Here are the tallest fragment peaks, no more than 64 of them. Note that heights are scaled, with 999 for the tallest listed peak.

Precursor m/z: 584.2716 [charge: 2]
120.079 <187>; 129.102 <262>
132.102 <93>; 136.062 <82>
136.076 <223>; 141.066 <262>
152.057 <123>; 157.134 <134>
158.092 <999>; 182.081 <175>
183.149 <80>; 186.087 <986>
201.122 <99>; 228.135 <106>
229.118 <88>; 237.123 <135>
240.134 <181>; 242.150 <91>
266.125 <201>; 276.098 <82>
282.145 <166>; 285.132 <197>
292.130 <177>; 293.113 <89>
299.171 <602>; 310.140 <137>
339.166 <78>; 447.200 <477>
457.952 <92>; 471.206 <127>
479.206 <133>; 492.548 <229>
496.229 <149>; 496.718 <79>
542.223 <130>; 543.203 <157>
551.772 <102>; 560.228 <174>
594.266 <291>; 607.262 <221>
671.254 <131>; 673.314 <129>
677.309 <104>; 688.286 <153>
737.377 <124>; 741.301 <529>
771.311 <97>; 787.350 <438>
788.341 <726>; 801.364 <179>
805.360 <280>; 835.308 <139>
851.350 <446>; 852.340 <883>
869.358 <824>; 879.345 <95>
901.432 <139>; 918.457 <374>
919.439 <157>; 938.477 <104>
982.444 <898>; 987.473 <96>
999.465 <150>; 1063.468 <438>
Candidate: NAIQM[+15.9949]FHQY
Probability correct: 99%
PTMs: oxidation on M5
Explained intensity: 54%
Bond coverage: 7 of 8
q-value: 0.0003
From protein: Ribonucleoprotein PTB-binding 2 (RAVER2, Q9HCJ3)
Location: 118-126
Species: Homo sapiens
Neutral mass: 1166.529 Da
Residues whose order the peaks leave open: N1-A2
Assignments:
m/z 120.079: imm(F)
m/z 136.076: imm(Y)
m/z 158.092: a2
m/z 182.081: y1
m/z 186.087: b2
m/z 242.150: internal-IQ
m/z 266.125: internal-HQ
m/z 282.145: b3-17
m/z 285.132: internal-FH
m/z 292.130: y2-18
m/z 293.113: y2-17
m/z 299.171: b3
m/z 310.140: y2
m/z 447.200: y3
m/z 560.228: internal-QM[+15.9949]FH
m/z 594.266: y4
m/z 677.309: y5-64
m/z 741.301: y5
m/z 805.360: y6-64
m/z 852.340: y6-17
m/z 869.358: y6
m/z 982.444: y7

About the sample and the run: The sample was taken from Homo sapiens. Recorded for this sample: strain: C1R.B*35:01; material: B-lymphoblastoid cells; genotype: transfected with HLA-B*35:01; treatment: uninfected; extract: HLA class I peptides immunopurified with W6/32 antibody; fraction: pool 1. The analysis was done without digesting the sample with a protease. Acquisition was done on Q Exactive.